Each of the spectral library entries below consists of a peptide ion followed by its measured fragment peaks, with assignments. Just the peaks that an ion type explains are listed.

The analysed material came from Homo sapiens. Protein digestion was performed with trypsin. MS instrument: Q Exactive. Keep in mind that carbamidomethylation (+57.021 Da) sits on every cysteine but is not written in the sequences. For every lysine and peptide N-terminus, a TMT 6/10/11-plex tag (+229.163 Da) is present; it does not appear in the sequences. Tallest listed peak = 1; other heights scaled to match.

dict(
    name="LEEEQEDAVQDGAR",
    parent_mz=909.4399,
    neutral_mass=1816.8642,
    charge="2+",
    MZ=np.array([112.09, 158.09, 175.12, 230.17, 244.09, 303.18, 315.26, 343.25, 472.30, 529.23, 573.34, 601.34, 716.37, 730.38, 858.44, 1102.51, 1173.54, 1272.61]),
    rel_int=np.array([0.094, 0.283, 0.820, 1.000, 0.087, 0.991, 0.226, 0.186, 0.308, 0.097, 0.191, 0.356, 0.579, 0.338, 0.177, 0.325, 0.180, 0.138]),
    label=["imm R-NH3", "y1-NH3+", "y1+", "cleaved tag", "int. QD", "y3+", "a1+", "b1+", "b2+", "y5-NH3+", "a3+", "b3+", "y7+", "b4+", "b5+", "b7+", "b8+", "b9+"]
)
Estimated confidence: confident